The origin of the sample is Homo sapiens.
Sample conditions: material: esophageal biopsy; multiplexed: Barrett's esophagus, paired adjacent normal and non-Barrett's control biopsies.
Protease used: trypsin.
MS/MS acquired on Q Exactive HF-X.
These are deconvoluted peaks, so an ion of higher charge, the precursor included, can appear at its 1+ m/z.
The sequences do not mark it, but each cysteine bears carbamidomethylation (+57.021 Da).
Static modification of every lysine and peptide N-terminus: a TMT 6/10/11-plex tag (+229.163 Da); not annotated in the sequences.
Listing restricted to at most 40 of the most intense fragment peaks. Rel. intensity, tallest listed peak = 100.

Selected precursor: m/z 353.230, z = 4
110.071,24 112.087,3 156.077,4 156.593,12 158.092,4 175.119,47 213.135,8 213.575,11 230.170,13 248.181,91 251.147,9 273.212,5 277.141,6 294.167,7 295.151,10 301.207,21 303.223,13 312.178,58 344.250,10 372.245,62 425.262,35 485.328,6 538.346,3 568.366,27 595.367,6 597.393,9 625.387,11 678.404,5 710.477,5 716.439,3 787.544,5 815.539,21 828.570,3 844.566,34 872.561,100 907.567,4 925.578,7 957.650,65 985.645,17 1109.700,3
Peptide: GKEVIIHR 99%
Mods: only the fixed ones; Elemental formula: C58[13C]8H114N16[15N]2O15; Cleavages seen: 4 of 7; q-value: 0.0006; Protein's organism: Homo sapiens; Precursor neutral mass: 1408.891 Da; Residues whose order the peaks leave open: G1-V4
Peak assignments: {"immonium H": 110.071, "immonium R-NH3": 112.087, "y2^2": 156.593, "y1-NH3": 158.092, "y1": 175.119, "y3^2": 213.135, "whole tag": 230.170, "y2-H2O": 294.167, "y2-NH3": 295.151, "y2": 312.178, "y3": 425.262, "y4": 538.346, "a4": 844.566, "b4": 872.561, "a5": 957.650, "b5": 985.645}